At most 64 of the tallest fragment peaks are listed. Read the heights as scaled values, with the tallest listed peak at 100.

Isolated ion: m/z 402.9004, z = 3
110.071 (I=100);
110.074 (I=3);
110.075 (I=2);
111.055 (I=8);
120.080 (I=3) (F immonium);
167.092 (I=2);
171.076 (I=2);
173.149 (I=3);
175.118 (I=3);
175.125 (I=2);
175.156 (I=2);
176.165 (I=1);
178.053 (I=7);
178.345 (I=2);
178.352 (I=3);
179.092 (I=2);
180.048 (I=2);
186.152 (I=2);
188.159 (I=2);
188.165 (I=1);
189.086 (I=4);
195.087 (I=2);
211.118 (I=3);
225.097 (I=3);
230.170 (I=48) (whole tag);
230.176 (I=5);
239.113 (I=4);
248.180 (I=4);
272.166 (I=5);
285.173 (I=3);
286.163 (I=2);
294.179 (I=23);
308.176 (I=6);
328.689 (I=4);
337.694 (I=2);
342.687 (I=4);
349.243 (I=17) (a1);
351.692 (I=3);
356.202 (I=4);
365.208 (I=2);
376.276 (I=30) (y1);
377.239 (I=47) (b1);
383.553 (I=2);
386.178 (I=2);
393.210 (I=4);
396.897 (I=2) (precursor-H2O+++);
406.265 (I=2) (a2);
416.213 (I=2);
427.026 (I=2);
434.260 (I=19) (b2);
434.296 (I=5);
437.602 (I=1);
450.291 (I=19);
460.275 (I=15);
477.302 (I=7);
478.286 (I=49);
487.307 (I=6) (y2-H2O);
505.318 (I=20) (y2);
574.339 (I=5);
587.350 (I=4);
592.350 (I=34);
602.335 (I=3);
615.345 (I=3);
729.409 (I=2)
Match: [TMT6plex]-FGNPGEK[TMT6plex]
How sure: 0.85
Could also be: none of these (0.15)
Chemical formula: C49[13C]8H89N11[15N]2O15
Cleavages seen: 4 of 6
Residues whose order the peaks leave open: N3-G5

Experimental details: Species in the dataset: Homo sapiens and Mus musculus. Sample details: material: patient-derived xenograft tumor; clinical group: ER-positive breast cancer; fraction: 04. Proteins were proteolysed with trypsin. MS instrument: LTQ Orbitrap | fragmentation: HCD.